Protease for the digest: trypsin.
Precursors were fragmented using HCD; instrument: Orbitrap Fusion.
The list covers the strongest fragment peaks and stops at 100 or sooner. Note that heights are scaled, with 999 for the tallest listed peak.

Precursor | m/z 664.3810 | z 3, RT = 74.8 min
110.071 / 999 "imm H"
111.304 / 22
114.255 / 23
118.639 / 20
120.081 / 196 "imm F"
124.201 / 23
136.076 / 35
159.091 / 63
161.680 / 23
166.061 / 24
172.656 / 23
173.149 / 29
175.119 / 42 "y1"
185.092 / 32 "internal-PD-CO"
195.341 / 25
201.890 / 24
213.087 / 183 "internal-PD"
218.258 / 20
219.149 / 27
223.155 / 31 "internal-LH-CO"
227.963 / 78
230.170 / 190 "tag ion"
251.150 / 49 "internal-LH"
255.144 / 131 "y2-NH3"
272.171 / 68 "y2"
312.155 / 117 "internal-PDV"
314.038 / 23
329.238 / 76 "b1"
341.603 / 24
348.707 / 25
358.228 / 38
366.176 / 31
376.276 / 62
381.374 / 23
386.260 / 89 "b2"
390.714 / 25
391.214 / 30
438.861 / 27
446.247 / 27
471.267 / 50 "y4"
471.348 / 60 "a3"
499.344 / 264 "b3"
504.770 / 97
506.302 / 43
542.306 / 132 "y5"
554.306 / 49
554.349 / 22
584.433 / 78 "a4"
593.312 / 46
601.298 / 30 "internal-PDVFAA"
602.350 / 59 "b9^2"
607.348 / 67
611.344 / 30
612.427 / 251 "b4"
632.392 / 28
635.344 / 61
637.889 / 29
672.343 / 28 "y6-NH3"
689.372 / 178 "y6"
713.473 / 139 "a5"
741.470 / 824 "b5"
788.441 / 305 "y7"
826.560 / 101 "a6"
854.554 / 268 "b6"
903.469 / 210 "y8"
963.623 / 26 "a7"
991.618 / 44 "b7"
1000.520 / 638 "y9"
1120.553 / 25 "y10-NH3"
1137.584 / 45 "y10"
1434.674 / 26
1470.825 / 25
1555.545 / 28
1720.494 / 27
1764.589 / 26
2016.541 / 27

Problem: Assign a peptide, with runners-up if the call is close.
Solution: [+229.1629]-VGLIELHPDVFAAQPR (99%)

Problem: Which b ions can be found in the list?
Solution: b1, b2, b3, b4, b5, b6, b7 and b9.

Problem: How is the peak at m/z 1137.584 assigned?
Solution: m/z 1137.584, ion y10, the last 10 residues (HPDVFAAQPR), charge 1+.

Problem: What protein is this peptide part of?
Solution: Large ribosomal subunit protein uL4m (mRpL4, Q9V3D0), residues 80 to 95.